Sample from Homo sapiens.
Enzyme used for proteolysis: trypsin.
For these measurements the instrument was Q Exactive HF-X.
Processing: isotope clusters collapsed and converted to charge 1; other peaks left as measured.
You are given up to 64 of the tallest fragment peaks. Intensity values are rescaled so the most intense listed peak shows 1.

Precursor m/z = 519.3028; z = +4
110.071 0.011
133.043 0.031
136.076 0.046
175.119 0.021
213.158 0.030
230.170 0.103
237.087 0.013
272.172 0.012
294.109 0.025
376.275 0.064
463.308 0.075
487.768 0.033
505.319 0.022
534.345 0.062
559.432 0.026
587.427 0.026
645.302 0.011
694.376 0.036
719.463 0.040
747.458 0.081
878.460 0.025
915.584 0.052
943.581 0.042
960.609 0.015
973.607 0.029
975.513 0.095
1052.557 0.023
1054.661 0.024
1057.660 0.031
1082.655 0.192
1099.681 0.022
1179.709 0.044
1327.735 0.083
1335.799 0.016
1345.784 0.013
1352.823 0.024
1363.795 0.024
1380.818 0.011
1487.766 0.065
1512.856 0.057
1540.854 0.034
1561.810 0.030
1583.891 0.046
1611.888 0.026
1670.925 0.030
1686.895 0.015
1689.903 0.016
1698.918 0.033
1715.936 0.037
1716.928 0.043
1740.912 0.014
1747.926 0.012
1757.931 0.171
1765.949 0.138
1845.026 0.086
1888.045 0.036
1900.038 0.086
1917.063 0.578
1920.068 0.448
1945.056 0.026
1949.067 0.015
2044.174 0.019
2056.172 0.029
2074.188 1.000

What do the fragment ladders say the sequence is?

In neutral form, the 4+ precursor at m/z 519.3028 has a mass of 2073.182 Da.

For the y series, read from the C-terminus and start from water plus a proton (19.018):
y1 376.275: +357.257 = K(+229.16)
y2 463.308: +87.033 = S
y3 534.345: +71.037 = A
y4 694.376: +160.031 = C(+57.02)
y6 878.460: +184.084 = a gap that may be P + S (this step gives no order)
y7 975.513: +97.053 = P
y 1327.735: +352.222 = unidentified residues
y 1487.766: +160.031 = C(+57.02)
Delta (MH+ - last y): 586.42 = K(+229.16) with the terminal +229.16

We read the b series from the N-terminus, starting from a proton (1.007):
b1 587.427: +586.420 = K(+229.16) with the terminal +229.16
b2 747.458: +160.031 = C(+57.02)
b4 943.581: +196.123 = a gap that may be P + V (this step gives no order)
b5 1099.681: +156.100 = R
b 1380.818: +281.137 = unidentified residues
b 1540.854: +160.036 = C(+57.02)
b 1611.888: +71.034 = A
b 1698.918: +87.030 = S
Gap from the last b ion to MH+ - H2O: 357.26 = K(+229.16)

These singly charged ions give only part of the sequence: [TMT6plex]-K[TMT6plex]C[Carbamidomethyl](196.123 Da)RP(184.084 Da)C[Carbamidomethyl]ASK[TMT6plex].

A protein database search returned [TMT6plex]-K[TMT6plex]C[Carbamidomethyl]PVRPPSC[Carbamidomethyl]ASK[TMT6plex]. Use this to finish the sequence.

- PV: calculated 196.121, observed 196.123
- PS: calculated 184.085, observed 184.084
Calculated mass 2073.180 Da; observed 2073.182 Da.

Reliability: 0.99
Fragment ions:
precursor	2074.188
b5-NH3	1082.655
whole tag	230.170
y7	975.513
y10	1327.735
b2	747.458
y2	463.308
y11	1487.766
y1	376.275
y3	534.345
a9	1512.856
a4	915.584
a10	1583.891
b6-NH3	1179.709
b4	943.581
a2	719.463
y4	694.376
b9	1540.854
b11	1698.918
C(cam) immonium	133.043
a11	1670.925
b1	587.427
b10	1611.888
a1	559.432
y6	878.460
b8-NH3	1363.795
a8	1352.823
b5	1099.681
b8	1380.818